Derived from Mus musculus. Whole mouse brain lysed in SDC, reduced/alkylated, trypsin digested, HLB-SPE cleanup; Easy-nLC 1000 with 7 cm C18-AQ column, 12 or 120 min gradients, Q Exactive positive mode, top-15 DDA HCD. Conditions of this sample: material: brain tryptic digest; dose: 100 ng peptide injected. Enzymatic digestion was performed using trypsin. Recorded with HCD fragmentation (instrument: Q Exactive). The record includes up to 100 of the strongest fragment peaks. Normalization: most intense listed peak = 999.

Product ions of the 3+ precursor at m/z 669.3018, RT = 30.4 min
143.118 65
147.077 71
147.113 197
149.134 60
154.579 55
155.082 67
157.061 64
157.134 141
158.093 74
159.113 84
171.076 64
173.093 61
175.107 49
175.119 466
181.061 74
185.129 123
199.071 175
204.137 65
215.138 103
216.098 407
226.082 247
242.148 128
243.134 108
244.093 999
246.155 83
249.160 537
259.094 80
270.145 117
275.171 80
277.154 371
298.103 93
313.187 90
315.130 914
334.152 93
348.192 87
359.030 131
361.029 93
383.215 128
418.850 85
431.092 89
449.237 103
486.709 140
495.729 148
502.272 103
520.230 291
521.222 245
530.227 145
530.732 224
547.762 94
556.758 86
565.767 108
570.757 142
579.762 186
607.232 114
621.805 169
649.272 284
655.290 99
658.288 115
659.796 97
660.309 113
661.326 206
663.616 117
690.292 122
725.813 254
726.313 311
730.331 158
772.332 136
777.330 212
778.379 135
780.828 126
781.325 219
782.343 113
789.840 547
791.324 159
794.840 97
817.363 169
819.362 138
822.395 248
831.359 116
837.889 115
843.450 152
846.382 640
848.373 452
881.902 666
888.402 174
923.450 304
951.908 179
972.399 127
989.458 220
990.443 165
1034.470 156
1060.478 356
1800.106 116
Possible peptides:
- NEAIQAAHDSVAQEGQC[Carbamidomethyl]R, carrying a sodium ion in place of a proton (+21.982 Da) at an undetermined site	0.90
Source protein: Ubiquitin carboxyl-terminal hydrolase isozyme L1 (Uchl1, Q9R0P9) | Residues: 136-153 | Measured neutral mass: 2004.884 Da
Peaks accounted for: 157.13 -> internal AI-CO, 158.09 -> y1-NH3, 175.12 -> y1, 185.13 -> internal AI, 216.10 -> a2, 226.08 -> b2-H2O, 242.15 -> internal IQ, 244.09 -> b2, 298.10 -> b3-NH3, 313.19 -> internal AIQ, 315.13 -> b3, 486.71 -> b9++, 520.23 -> y4, 521.22 -> b10-H2O++, 530.23 -> b10++, 570.76 -> b11-H2O++, 579.76 -> b11++, 649.27 -> y5, 663.62 -> prec-NH3+++, 690.29 -> y12++, 725.81 -> y13++, 726.31 -> y13++ isotope, 777.33 -> y6, 780.83 -> y14-H2O++, 781.33 -> y14-NH3++, 789.84 -> y14++, 846.38 -> y15++, 848.37 -> y7, 881.90 -> y16++, 1034.47 -> y9